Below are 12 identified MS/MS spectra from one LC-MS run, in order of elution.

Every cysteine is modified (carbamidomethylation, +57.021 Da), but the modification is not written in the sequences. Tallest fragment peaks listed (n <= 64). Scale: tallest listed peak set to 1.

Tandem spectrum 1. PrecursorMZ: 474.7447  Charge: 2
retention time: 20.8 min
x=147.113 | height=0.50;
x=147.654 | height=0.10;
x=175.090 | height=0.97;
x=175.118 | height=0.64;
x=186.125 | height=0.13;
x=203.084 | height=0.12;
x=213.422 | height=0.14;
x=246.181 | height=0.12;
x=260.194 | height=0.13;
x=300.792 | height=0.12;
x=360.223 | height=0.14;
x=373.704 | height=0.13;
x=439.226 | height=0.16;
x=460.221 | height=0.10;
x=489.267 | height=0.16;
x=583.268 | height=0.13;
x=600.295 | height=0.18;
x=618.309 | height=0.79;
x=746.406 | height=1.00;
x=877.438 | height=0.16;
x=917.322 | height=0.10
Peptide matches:
1. AMKEENVK (confidence 0.99)
Modified residues: none; Matched intensity: 75%; Bonds covered: 7 of 7; Neutral mass: 947.475 Da
Ion assignments:
y6 746.406
a2 175.090
y5 618.309
y1 147.113
y5-H2O 600.295
y7^2 439.226
y7 877.438
y4 489.267
y3 360.223
y6^2 373.704
b2 203.084
y2 246.181
b4 460.221

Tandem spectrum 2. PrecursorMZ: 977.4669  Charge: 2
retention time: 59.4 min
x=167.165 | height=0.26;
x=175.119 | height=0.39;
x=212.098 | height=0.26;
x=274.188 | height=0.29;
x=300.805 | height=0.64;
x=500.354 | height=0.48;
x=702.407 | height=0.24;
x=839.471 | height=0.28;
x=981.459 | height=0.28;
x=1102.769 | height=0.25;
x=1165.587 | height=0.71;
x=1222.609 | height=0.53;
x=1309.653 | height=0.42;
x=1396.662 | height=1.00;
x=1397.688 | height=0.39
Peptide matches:
1. TSSGPGASSGPGGDHSDLIVR (confidence 0.90)
Modified residues: none; Matched intensity: 68%; Bonds covered: 9 of 20; Neutral mass: 1952.919 Da
Ion assignments:
y14 1396.662
y11 1165.587
y12 1222.609
y4 500.354
y13 1309.653
y1 175.119
y2 274.188
y7 839.471
y6 702.407

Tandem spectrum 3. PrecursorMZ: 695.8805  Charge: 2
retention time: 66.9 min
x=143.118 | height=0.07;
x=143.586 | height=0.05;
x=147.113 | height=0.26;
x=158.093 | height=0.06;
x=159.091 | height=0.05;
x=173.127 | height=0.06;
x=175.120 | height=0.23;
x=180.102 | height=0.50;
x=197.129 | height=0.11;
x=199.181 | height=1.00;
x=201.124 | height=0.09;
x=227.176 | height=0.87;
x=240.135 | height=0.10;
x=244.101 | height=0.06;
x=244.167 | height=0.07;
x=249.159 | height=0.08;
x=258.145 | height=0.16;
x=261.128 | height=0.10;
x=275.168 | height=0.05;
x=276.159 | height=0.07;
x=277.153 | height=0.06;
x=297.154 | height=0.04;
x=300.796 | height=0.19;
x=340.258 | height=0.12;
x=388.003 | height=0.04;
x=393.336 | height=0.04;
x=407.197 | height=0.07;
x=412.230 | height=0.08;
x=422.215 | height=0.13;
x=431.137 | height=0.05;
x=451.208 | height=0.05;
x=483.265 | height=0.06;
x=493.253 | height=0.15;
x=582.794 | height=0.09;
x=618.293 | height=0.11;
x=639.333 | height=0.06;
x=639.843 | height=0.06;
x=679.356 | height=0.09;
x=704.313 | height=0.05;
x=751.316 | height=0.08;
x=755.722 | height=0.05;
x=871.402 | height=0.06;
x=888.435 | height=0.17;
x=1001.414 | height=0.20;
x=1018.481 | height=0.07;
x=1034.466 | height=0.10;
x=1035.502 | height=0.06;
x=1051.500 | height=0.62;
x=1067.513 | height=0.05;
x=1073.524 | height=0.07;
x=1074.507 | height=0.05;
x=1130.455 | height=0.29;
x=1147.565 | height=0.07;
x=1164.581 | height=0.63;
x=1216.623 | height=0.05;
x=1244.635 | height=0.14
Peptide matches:
1. LLIYNRPNMEK (confidence 0.99)
Modified residues: none; Matched intensity: 57%; Bonds covered: 8 of 10; Neutral mass: 1389.746 Da
Ion assignments:
a2 199.181
b2 227.176
y9 1164.581
y8 1051.500
y1 147.113
y7 888.435
y2-H2O 258.145
b10 1244.635
b3 340.258
y5 618.293
y8-NH3 1034.466
y9^2 582.794
IY-CO internal 249.159
y2 276.159
y9-NH3 1147.565
y3 407.197
y10^2 639.333
y7-NH3 871.402
IY internal 277.153

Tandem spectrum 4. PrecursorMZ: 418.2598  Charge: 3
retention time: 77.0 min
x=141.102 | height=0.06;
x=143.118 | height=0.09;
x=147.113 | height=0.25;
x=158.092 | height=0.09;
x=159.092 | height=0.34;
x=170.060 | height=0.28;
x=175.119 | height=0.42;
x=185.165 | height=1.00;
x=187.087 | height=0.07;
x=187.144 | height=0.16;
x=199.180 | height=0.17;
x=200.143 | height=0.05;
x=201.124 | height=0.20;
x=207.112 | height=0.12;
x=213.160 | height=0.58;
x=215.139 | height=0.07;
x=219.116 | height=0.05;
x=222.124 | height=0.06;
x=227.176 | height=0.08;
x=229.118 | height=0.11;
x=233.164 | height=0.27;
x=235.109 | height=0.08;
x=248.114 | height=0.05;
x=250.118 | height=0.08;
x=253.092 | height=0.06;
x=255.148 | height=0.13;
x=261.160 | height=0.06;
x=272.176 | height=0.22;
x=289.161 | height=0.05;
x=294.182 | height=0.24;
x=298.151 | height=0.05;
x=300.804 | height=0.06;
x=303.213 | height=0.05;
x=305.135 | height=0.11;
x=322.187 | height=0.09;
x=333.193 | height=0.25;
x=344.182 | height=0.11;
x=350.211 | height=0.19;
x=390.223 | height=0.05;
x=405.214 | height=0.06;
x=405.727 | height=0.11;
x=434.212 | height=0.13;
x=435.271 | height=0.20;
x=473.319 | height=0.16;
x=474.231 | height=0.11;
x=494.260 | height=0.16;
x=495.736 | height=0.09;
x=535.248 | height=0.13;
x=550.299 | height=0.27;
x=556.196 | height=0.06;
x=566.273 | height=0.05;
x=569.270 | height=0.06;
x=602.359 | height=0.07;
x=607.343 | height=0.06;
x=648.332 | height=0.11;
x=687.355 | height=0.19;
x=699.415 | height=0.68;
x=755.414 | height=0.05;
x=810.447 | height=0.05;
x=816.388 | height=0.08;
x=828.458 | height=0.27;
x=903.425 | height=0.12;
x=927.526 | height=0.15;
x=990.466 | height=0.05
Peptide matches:
1. VLIVEPEGIKR (confidence 0.99)
Modified residues: none; Matched intensity: 38%; Bonds covered: 8 of 10; Neutral mass: 1251.758 Da
Ion assignments:
a2 185.165
y6 699.415
b2 213.160
y1 175.119
y7 828.458
y6^2 350.211
y4 473.319
y8 927.526
y7-H2O^2 405.727
y1-NH3 158.092
y5 602.359
y2 303.213
y7-H2O 810.447
Likely also present: IFSSEHDIFR [z=3] - b2 261.160, y2 322.187, y3 435.271, y4 550.299, y5 687.355, y8 990.466

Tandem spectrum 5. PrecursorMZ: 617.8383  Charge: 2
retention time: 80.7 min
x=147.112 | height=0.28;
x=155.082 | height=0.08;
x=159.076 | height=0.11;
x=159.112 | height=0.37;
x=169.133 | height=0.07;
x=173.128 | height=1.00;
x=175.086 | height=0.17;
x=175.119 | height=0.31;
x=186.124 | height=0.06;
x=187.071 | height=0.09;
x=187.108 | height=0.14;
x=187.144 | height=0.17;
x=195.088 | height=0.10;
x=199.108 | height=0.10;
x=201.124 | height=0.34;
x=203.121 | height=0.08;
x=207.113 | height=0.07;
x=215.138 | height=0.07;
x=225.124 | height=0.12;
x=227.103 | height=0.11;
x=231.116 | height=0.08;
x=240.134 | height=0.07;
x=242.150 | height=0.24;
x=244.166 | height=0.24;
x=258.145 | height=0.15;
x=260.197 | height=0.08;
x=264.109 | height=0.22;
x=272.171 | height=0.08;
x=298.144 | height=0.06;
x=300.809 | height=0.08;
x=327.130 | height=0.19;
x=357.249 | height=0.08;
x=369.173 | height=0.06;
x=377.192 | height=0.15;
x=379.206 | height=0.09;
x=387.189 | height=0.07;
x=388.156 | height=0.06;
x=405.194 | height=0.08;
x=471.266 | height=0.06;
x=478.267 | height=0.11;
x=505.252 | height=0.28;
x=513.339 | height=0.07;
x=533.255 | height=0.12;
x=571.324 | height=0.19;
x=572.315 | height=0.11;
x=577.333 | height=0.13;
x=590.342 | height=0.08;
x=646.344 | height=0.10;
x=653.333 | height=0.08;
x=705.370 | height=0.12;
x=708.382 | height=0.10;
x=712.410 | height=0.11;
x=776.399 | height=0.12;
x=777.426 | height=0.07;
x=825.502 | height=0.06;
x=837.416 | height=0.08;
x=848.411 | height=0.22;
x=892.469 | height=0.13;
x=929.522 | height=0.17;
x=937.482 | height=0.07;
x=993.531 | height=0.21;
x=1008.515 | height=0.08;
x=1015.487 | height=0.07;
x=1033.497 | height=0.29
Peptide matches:
1. IQTDTVVAM[Oxidation]LK (confidence 0.90)
Modified residues: oxidation on M9; Matched intensity: 17%; Bonds covered: 6 of 10; Neutral mass: 1233.662 Da
Ion assignments:
y1 147.112
b2 242.150
y9 993.531
y9-CH4SO 929.522
y8 892.469
y5 577.333
b2-NH3 225.124
y4 478.267
y2 260.197
y5-CH4SO 513.339

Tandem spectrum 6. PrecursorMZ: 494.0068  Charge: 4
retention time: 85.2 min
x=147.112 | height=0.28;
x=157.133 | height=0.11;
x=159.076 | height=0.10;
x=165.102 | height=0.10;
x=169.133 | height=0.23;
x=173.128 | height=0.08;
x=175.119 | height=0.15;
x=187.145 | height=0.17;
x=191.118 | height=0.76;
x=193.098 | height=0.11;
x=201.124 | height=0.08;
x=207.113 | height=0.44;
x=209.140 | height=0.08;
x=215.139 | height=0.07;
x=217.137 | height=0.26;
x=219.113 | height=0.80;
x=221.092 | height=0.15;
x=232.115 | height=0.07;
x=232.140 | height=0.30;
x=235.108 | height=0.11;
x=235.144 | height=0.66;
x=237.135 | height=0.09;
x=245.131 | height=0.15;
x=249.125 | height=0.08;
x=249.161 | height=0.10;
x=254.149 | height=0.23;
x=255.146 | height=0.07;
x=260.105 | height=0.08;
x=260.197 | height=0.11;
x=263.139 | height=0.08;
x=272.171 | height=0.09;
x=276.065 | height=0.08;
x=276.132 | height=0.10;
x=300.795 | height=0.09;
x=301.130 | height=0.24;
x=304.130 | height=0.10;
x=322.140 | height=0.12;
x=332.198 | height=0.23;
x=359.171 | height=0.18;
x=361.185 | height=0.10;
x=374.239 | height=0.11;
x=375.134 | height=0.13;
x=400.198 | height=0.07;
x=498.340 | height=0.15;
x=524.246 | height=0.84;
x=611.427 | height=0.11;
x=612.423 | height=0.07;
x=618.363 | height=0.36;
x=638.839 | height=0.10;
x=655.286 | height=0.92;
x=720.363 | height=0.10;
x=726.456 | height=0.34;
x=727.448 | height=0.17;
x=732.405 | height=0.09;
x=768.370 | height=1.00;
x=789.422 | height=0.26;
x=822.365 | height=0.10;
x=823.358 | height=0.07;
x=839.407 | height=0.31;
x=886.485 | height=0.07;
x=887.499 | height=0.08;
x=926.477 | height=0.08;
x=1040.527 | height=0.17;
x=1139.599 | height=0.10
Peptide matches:
1. VYGTIYHVNHGNPFNLK (confidence 0.99)
Modified residues: none; Matched intensity: 24%; Bonds covered: 12 of 16; Neutral mass: 1971.998 Da
Ion assignments:
a2 235.144
y5 618.363
y1 147.112
y7 789.422
NPF internal 359.171
y9 1040.527
b2-H2O 245.131
YGT internal 322.140
y3 374.239
y2 260.197
y12^2 720.363
YGT-H2O internal 304.130
y11^2 638.839
y10 1139.599
y6 732.405
b2 263.139
y8 926.477
YHV internal 400.198

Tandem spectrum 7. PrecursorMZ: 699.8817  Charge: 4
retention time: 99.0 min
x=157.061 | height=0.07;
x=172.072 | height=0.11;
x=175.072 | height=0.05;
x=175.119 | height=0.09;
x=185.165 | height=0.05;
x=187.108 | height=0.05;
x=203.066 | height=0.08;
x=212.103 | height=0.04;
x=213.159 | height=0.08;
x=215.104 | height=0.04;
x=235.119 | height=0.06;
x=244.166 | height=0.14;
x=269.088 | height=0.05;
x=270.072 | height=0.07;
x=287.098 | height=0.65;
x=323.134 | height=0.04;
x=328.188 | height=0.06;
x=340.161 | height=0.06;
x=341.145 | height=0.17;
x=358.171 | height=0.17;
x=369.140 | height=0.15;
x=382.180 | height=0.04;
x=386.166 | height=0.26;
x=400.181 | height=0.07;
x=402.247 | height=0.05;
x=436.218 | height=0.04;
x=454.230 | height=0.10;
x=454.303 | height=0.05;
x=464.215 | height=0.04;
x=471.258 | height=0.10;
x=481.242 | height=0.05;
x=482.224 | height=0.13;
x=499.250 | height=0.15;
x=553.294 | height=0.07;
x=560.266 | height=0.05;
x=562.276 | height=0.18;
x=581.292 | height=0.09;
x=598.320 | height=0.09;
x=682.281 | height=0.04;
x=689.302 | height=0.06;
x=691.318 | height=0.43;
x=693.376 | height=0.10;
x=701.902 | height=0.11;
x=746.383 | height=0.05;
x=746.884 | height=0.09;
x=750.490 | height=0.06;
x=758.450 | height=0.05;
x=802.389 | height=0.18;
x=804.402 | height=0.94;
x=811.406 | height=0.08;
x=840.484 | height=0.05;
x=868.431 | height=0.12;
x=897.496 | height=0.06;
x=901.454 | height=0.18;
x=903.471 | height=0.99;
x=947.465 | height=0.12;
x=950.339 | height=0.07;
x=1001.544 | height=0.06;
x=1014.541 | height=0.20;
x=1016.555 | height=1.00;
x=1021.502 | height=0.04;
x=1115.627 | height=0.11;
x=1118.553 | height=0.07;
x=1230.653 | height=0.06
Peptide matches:
1. FPHPTLPNVDYIGGLHCKPAKPLPK (confidence 0.90)
Modified residues: only the fixed ones; Matched intensity: 9%; Bonds covered: 9 of 24; Neutral mass: 2795.498 Da
Ion assignments:
b5-H2O 562.276
y2 244.166
y13^2 701.902
b6 693.376
b10 1118.553
y7 750.490
y16^2 897.496
y4 454.303
y14^2 758.450
b3 382.180

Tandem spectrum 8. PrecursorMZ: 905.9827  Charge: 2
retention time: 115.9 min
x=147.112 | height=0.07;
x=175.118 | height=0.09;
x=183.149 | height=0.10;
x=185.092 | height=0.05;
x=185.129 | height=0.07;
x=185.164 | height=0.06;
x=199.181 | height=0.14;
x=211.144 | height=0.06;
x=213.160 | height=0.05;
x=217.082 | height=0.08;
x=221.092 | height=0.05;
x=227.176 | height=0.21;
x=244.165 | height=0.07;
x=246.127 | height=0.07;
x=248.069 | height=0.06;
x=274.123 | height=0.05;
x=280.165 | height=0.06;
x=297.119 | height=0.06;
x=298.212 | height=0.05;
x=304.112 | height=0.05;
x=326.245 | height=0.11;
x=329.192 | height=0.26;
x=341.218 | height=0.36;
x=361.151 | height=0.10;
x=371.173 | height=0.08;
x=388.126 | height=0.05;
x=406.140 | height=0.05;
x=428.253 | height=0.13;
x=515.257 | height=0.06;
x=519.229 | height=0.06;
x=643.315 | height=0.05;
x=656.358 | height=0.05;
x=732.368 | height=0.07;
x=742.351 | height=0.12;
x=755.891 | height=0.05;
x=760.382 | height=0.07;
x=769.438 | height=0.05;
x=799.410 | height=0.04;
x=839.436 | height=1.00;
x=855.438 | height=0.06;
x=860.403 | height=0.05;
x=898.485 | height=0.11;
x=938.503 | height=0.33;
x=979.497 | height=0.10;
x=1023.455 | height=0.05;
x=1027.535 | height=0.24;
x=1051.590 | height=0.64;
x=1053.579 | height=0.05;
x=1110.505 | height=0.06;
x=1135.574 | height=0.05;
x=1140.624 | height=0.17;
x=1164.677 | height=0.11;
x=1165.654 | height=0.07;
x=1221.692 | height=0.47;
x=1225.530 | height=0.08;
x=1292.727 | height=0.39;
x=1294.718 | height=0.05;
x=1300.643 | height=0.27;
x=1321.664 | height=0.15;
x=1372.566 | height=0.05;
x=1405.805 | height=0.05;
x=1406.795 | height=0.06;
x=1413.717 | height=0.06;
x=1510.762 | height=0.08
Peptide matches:
1. GTSCIAGILVPVQGEPGR (confidence 0.99)
Modified residues: only the fixed ones; Matched intensity: 52%; Bonds covered: 11 of 17; Neutral mass: 1809.951 Da
Ion assignments:
y8 839.436
y10 1051.590
y12 1221.692
y13 1292.727
y9 938.503
y3 329.192
b8-H2O 742.351
y11 1164.677
SCI internal 361.151
y1 175.118
IA internal 185.129
CI-CO internal 246.127
SC internal 248.069
b9-H2O 855.438
y5 515.257
LV-CO internal 185.164
y14 1405.805
b4-H2O 388.126
LV internal 213.160
y6 643.315
b4 406.140
CI internal 274.123
Likely also present: IIVIM[Oxidation]DSYDNDLVER [z=2] - b2 227.176, b3 326.245, y9 1110.505, y10 1225.530, y11 1372.566

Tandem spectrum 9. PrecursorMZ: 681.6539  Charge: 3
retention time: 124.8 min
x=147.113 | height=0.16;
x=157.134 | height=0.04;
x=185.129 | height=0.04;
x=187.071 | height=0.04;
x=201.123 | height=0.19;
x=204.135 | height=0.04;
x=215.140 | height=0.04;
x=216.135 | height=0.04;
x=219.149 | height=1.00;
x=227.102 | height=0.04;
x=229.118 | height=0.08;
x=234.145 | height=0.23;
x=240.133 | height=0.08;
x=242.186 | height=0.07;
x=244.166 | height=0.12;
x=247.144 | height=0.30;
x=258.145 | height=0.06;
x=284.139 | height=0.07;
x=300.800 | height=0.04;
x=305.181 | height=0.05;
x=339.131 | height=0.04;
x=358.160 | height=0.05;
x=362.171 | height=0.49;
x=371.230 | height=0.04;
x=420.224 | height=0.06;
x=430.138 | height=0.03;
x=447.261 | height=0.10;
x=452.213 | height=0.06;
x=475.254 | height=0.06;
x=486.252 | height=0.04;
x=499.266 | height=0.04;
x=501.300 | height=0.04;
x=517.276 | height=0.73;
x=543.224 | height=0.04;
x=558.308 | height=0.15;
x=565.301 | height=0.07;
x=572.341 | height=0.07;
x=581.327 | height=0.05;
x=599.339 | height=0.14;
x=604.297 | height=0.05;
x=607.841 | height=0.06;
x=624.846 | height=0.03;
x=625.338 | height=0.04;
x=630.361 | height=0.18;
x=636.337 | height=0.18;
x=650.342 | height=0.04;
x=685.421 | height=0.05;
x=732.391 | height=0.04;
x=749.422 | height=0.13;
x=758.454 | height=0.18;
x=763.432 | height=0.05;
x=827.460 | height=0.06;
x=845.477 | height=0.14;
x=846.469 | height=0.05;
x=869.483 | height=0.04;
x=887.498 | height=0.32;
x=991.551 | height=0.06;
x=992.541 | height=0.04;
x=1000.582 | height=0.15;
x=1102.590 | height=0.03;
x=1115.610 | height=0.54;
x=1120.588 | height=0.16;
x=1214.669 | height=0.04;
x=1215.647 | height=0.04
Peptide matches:
1. ADCTITMADSDLLALM[Oxidation]TGK (confidence 0.90)
Modified residues: oxidation on M16; Matched intensity: 15%; Bonds covered: 8 of 18; Neutral mass: 2041.940 Da
Ion assignments:
y6 636.337
y1 147.113
y8-NH3 845.477
y7 749.422
y5 565.301
y6-CH4SO 572.341
y4 452.213
y7-CH4SO 685.421
y3 305.181
y5-CH4SO 501.300
b2 187.071
b5-H2O 543.224
y7-NH3 732.391
y2 204.135
b4-H2O 430.138

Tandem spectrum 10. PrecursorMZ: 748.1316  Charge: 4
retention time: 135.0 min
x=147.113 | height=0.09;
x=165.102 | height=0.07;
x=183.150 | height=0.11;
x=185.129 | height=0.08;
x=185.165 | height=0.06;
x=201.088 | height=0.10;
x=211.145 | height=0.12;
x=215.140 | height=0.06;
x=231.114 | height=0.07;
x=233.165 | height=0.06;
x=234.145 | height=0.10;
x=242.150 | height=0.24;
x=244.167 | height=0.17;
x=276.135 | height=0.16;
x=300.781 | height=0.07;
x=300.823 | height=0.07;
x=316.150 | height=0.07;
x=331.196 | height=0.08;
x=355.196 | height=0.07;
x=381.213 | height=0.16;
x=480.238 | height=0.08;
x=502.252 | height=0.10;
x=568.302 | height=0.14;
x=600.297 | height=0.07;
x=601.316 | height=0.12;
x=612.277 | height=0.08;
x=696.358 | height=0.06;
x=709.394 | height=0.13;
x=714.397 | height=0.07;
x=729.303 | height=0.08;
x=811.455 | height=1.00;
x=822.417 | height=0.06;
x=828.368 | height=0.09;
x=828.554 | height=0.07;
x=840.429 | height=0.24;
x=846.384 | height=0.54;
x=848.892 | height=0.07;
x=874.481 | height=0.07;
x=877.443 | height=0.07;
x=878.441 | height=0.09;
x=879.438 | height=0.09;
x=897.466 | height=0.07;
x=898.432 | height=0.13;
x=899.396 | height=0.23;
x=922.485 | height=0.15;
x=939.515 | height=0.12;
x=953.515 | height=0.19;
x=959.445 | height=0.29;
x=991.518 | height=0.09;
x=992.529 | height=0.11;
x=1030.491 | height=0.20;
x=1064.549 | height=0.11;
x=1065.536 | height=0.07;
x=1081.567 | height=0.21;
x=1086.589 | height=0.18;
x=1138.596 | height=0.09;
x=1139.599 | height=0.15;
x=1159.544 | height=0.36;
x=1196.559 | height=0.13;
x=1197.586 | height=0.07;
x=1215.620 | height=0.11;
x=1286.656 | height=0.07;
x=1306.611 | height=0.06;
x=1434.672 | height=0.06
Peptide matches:
1. LM[Oxidation]DHVGTEPSIKEDQVIQLMNTIFSK (confidence 0.90)
Modified residues: oxidation on M2; Matched intensity: 24%; Bonds covered: 12 of 25; Neutral mass: 2988.497 Da
Ion assignments:
y7 840.429
b8 899.396
y9 1081.567
y8 953.515
y3 381.213
y6 709.394
b16^2 898.432
b11 1196.559
y9-NH3 1064.549
y2 234.145
y1 147.113
b5 612.277
y6^2 355.196
b15^2 848.892
y15^2 897.466
y7-H2O 822.417

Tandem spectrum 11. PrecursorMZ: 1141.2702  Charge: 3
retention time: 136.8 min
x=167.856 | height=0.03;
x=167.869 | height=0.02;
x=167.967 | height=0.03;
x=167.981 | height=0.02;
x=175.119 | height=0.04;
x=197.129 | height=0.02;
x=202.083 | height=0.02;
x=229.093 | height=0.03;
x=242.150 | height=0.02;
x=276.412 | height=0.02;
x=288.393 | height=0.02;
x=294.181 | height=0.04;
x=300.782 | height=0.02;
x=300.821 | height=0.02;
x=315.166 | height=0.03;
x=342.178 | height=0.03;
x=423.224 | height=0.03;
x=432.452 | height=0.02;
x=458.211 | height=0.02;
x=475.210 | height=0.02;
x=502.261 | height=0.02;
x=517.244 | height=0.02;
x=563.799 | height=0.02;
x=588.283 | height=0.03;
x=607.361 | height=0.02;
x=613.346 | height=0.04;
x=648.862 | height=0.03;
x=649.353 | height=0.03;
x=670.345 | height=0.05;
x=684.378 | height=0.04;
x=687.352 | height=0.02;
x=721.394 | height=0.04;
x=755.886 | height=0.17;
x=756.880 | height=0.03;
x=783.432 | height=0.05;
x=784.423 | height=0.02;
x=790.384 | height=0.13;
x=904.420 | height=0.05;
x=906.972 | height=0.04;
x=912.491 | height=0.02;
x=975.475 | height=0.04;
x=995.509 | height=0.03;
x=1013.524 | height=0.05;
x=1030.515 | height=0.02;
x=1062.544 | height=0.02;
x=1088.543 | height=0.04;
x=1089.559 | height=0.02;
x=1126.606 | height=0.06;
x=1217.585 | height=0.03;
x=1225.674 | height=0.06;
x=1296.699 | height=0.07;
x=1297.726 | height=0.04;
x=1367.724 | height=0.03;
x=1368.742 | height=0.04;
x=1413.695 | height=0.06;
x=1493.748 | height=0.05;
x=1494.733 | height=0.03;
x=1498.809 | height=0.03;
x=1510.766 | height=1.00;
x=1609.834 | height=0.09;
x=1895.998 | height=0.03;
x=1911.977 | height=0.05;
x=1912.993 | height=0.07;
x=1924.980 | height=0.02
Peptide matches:
1. NNLKEAIETIVAAMSNLVPPVELANPENQFR (confidence 0.99)
Modified residues: none; Matched intensity: 76%; Bonds covered: 20 of 30; Neutral mass: 3420.789 Da
Ion assignments:
y13 1510.766
y13^2 755.886
y6 790.384
y14 1609.834
b12 1296.699
y12 1413.695
b10 1126.606
b11 1225.674
y7 904.420
y13-NH3 1493.748
b6 670.345
b9 1013.524
b7 783.432
b17^2 906.972
y8 975.475
VPP internal 294.181
b11^2 613.346
y1 175.119
y9 1088.543
b13^2 684.378
b2 229.093
b3 342.178
SNL internal 315.166
y10 1217.585
PPVE internal 423.224
b9-H2O 995.509
y25-H2O^2 1367.724
b12^2 648.862
b14 1498.809
b15-H2O^2 784.423
SN internal 202.083
VP internal 197.129
b8 912.491
b10^2 563.799
VAA internal 242.150

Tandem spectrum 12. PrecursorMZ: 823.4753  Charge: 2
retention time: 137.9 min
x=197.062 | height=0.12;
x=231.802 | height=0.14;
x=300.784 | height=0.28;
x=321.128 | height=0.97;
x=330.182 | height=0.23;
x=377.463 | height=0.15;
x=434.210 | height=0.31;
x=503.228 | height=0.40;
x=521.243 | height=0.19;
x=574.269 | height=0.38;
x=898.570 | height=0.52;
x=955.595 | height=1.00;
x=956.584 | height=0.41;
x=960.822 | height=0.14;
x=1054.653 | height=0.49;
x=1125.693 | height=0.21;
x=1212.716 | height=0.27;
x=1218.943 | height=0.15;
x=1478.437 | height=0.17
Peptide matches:
1. [Acetyl]-MFLSAVGPVLTSLLR (confidence 0.90)
Modified residues: acetylation on the N-terminus; Matched intensity: 73%; Bonds covered: 6 of 14; Neutral mass: 1644.936 Da
Ion assignments:
y9 955.595
b2 321.128
y8 898.570
y10 1054.653
b4-H2O 503.228
b5-H2O 574.269
b3 434.210
y12 1212.716
y11 1125.693
b4 521.243

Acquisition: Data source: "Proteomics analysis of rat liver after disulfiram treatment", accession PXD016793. The biological material was derived from Rattus norvegicus. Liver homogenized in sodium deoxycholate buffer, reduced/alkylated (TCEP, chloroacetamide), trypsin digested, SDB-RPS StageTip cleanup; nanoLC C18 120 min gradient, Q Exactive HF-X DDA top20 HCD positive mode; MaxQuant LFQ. Recorded for this sample: strain: Sprague-Dawley; material: liver; treatment: none (standard diet alone); dose: 0 mg/kg body weight; medium: standard diet; time: 12 weeks. The proteins underwent trypsin digestion. Fragment ions were generated by HCD.